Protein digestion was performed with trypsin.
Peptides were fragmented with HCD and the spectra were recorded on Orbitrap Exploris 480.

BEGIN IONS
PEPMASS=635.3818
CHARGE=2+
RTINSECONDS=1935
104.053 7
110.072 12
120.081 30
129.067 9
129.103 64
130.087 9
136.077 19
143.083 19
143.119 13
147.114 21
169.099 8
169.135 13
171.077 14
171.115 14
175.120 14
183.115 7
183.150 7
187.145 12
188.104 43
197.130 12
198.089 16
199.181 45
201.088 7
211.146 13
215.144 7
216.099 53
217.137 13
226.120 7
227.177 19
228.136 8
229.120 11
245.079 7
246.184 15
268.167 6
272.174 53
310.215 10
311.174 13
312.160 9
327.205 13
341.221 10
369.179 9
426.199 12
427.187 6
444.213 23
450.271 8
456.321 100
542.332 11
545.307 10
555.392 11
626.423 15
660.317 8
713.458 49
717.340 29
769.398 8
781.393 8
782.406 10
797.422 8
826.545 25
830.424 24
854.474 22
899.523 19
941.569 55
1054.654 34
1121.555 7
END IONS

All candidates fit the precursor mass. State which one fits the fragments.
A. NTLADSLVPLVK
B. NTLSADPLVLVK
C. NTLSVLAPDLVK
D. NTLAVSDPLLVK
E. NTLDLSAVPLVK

E
b and y ions matched to peaks: 7 for A, 5 for B, 5 for C, 5 for D and 11 for E.

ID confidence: 99%
Peak identities: 129.103 is y1-H2O | 130.087 is y1-NH3 | 143.119 is internal AV-CO | 147.114 is y1 | 169.135 is internal VP-CO | 171.115 is internal AV | 183.150 is internal PL-CO | 188.104 is a2 | 197.130 is internal VP | 198.089 is b2-H2O | 211.146 is internal PL | 216.099 is b2 | 229.120 is internal LD | 246.184 is y2 | 268.167 is internal AVP | 310.215 is internal VPL | 311.174 is b3-H2O | 312.160 is b3-NH3 | 426.199 is b4-H2O | 427.187 is b4-NH3 | 444.213 is b4 | 456.321 is y4 | 555.392 is y5 | 626.423 is y6 | 713.458 is y7 | 797.422 is b8-NH3 | 826.545 is y8 | 941.569 is y9 | 1054.654 is y10